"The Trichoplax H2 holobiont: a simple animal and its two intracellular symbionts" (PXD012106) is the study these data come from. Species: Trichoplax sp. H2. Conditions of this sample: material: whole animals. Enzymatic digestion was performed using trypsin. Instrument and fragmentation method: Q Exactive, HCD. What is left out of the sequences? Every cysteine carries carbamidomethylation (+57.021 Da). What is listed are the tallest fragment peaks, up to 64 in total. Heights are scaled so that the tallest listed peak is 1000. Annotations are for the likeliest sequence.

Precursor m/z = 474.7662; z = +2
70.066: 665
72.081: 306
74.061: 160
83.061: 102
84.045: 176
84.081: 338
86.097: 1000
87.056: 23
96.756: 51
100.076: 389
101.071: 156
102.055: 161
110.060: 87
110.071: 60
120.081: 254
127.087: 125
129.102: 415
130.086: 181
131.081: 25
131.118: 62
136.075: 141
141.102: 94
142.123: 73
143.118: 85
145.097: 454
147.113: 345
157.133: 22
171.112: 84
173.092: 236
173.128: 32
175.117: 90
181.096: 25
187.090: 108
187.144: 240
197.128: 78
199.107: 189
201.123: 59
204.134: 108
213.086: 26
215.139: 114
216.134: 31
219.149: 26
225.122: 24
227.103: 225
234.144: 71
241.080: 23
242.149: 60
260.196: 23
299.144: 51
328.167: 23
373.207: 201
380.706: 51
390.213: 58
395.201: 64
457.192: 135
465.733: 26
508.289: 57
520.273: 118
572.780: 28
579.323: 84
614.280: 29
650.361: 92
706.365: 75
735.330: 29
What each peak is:
175.12  y1
395.20  y3
508.29  y4
579.32  y5
650.36  y6
171.11  b2
143.12  a2
72.08  imm. V
84.05  imm. Q-NH3
86.10  imm. L/I
101.07  imm. Q
136.08  imm. Y
Call: VAQAAIYGR
Chance of being right: 99%
Next best: none
PTMs: none
Monoisotopic mass: 947.5189 Da
Bonds covered: 6 of 8
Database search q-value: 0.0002